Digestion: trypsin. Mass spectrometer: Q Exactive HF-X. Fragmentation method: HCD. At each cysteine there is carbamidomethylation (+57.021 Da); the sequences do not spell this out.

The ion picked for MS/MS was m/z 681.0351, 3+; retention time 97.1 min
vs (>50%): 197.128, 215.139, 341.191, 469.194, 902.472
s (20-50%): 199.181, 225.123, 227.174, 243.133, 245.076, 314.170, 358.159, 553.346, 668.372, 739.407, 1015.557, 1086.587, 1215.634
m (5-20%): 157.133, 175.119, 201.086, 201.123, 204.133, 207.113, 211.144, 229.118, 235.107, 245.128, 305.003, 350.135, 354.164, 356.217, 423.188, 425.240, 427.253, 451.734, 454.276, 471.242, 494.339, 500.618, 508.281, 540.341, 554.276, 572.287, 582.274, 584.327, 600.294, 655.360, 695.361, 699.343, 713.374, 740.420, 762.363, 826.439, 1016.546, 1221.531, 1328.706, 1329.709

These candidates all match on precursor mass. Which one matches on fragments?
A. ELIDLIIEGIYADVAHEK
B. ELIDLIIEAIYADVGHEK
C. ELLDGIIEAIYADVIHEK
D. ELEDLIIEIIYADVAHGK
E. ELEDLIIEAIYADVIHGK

Choice E, ELEDLIIEAIYADVIHGK. Compare the matched b and y ions: 5 for A, 5 for B, 4 for C, 9 for D and 16 for E.

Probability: 0.99
What each peak is:
y(8)	902.472
a(2)	215.139
y(3)	341.191
b(4)-H2O	469.194
y(7)	739.407
b(2)-H2O	225.123
b(2)	243.133
internal IEA	314.170
y(10)	1086.587
y(11)	1215.634
y(9)	1015.557
internal ED	245.076
internal LI-CO	199.181
internal LED	358.159
y(6)	668.372
internal LI	227.174
y(5)	553.346
internal IIEA	427.253
y(4)	454.276
b(5)-H2O	582.274
internal DL-CO	201.123
internal DL	229.118
b(3)-H2O	354.164
y(2)	204.133
internal LEDL	471.242
b(6)-H2O	695.361
y(12) M+1	1329.709
y(12)	1328.706
internal IIE	356.217
internal YA-CO	207.113
internal EA	201.086
b(6)	713.374
y(9)++	508.281
a(5)	572.287
y(8)++	451.734
internal YA	235.107
internal YAD	350.135
b(5)	600.294